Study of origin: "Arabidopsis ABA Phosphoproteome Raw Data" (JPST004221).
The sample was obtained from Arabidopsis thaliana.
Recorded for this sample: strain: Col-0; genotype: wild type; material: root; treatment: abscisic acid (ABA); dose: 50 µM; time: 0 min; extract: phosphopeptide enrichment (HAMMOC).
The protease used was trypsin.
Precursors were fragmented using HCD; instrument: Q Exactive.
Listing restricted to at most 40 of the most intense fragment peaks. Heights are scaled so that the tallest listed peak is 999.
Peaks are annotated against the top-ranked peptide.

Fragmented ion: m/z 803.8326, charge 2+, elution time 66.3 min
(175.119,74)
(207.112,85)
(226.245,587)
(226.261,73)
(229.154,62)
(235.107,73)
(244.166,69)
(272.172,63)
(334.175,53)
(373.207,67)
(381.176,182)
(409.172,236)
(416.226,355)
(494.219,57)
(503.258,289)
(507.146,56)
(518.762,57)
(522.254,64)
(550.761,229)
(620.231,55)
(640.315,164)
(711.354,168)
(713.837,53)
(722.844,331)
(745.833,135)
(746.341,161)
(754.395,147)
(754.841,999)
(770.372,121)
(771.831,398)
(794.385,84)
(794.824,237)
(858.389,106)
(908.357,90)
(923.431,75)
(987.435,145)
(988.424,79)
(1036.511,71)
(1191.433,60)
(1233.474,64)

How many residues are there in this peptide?
Number of residues: 14.

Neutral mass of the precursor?
1605.651 Da, found by subtracting 1.00728 from the m/z and multiplying the difference by 2.

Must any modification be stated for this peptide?
Yes, this peptide carries cyclisation to pyroglutamate on the N-terminus, phosphorylation on S3 and oxidation on M7.

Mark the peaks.
175.119: y1; 416.226: y4; 503.258: y5; 640.315: y6; 711.354: y7; 858.389: y8; 987.435: y9; 494.219: y9^2; 550.761: y10^2; 507.146: b4; 620.231: b5; 1191.433: b10; 794.385: y8-64; 923.431: y9-64; 1036.511: y10-64; 518.762: y10-64^2; 409.172: b4-98; 522.254: b5-98; 754.841: p-98^2; 771.831: p-64^2; 794.824: p-18^2

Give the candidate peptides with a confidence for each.
(pyro)-QDS(ph)ILEM(ox)AHSPGSR
Conf.: high, 99%

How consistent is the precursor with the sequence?
The mass error is +0.8 ppm, as the calculated m/z is 803.8320.